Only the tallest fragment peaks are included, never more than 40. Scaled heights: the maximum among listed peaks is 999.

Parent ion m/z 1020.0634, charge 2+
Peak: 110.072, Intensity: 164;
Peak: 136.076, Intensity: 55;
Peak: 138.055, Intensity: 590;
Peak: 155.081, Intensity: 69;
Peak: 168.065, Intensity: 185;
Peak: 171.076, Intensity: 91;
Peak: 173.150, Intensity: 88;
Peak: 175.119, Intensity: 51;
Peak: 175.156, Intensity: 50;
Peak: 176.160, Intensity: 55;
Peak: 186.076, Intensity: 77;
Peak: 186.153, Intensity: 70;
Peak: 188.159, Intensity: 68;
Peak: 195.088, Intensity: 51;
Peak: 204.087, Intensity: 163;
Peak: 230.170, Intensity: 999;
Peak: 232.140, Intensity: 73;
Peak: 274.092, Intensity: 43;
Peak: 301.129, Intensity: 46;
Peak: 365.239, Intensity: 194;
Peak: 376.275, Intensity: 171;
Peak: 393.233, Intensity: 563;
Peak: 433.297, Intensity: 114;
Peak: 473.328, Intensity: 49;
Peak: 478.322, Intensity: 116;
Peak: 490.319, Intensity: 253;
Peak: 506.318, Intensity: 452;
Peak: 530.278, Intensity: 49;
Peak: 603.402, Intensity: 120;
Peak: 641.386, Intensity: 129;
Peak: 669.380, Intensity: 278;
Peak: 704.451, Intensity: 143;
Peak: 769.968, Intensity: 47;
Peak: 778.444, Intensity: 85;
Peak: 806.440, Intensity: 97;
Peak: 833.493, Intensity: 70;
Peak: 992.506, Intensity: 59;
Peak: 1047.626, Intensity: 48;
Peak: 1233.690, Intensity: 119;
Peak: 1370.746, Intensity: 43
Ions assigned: 376.275 [y1]; 433.297 [y2]; 490.319 [y3]; 603.402 [y4]; 704.451 [y5]; 833.493 [y6]; 1047.626 [y8]; 1233.690 [y10]; 1370.746 [y11]; 393.233 [b1]; 506.318 [b2]; 669.380 [b3]; 806.440 [b4]; 992.506 [b6]; 365.239 [a1]; 478.322 [a2]; 641.386 [a3]; 778.444 [a4]; 195.088 [int. HG]; 301.129 [int. YH]; 110.072 [imm. H]; 136.076 [imm. Y]; 230.170 [intact tag]
Sequence: [TMT6plex]-YLYHGQ[Deamidated]TLETLGGK[TMT6plex], almost certain
Formula: C88[13C]8H149N19[15N]2O27 | Precursor error: -0.9 ppm | Backbone bonds with an ion: 11 of 13 | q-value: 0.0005 | Source protein: Transforming growth factor-beta-induced protein ig-h3 (TGFBI, Q15582) | Protein positions: 448-461 | Protein's organism: Homo sapiens | Neutral mass: 2038.112 Da

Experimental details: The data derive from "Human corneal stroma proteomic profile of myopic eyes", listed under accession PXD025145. The sample was taken from Homo sapiens. Recorded for this sample: run type: fraction series; material: corneal stroma tissue (surgical lenticule); clinical group: myopia; tmt channels: low myopia (3 pools) and high myopia (3 pools); fraction: fraction 8. Proteins were subjected to digestion with trypsin. Fragmentation by HCD; spectra measured on Q Exactive.